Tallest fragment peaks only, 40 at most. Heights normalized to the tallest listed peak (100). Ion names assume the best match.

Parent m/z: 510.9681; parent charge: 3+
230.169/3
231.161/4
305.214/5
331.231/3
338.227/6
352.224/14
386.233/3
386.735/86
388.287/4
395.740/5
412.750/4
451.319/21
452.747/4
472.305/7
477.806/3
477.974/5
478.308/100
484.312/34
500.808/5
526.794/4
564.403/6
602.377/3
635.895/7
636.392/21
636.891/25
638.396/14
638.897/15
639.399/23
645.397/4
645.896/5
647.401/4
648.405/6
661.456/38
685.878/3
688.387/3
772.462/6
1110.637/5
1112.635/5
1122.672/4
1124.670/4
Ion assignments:
y1	451.319
y2	564.403
y3	661.456
y3++	331.231
b1++	231.161
b3++	352.224
y6-H2O++	526.794
b4-H3PO4	772.462
b4-H3PO4++	386.735
p-H3PO4+++	478.308
cleaved tag	305.214
Match: (+304.21)-RIES(+79.97)PLK(+304.21) (prob. 98%)
PTMs: a TMTpro tag on the N-terminus, phosphorylation on S4 and a TMTpro tag on K7
Elemental formula: C53[13C]14H118N13[15N]4O20P
Precursor mass error: -0.2 ppm
Share of listed intensity explained: 55%
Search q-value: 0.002
Taxon: Homo sapiens
Neutral mass: 1529.882 Da
Stretches of unproven order: I2-E3

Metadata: The biological material was derived from Homo sapiens. Urea lysis, reduction/alkylation, LysC/trypsin digestion, TMTpro-18plex labelling, Fe-NTA phosphopeptide enrichment (mini-phos), StageTip desalting; nanoLC on Accucore C18 column, Orbitrap Fusion Lumos with FAIMSpro, high-resolution MS2. Recorded for this sample: extract: phosphopeptide enrichment (Fe-NTA). The protease used was trypsin. Spectra were acquired by HCD fragmentation; the instrument was Orbitrap Fusion Lumos.